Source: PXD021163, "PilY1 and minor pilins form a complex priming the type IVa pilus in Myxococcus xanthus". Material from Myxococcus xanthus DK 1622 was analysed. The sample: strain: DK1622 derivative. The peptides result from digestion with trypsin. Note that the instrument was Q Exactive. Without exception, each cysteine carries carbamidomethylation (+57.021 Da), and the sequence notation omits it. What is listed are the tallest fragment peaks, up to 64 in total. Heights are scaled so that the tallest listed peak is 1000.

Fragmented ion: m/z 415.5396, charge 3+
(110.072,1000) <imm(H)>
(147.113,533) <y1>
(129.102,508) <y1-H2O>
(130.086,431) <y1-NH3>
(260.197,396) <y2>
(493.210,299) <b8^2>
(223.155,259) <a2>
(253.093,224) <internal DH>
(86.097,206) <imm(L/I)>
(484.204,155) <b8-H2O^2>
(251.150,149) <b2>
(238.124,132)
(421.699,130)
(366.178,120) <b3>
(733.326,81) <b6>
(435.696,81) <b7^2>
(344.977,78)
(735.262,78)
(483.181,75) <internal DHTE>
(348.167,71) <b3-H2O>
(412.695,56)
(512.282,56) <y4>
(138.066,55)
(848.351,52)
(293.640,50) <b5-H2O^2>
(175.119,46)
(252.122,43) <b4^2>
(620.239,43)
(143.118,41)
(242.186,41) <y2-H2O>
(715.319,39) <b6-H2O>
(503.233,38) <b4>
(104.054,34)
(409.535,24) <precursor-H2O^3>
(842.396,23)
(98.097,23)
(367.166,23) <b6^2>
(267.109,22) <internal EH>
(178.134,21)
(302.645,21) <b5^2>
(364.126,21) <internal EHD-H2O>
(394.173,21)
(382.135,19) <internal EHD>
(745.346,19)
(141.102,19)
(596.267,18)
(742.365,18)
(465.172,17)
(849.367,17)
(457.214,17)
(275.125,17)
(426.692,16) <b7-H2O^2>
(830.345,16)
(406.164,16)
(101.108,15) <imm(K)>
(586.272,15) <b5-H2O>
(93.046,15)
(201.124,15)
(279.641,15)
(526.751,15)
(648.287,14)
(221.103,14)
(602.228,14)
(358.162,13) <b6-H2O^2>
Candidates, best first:
* HIDHTEHDIK (prob. 99%)
Formula: C53H81N17O18
Intensity explained: 82%
Bonds covered: 8 of 9
Source protein: Acetyl-CoA hydrolase/transferase family protein (MXAN_2285, Q1DA17)
Protein positions: 424-433
Measured neutral mass: 1243.597 Da
Order taken from the database: H1-I2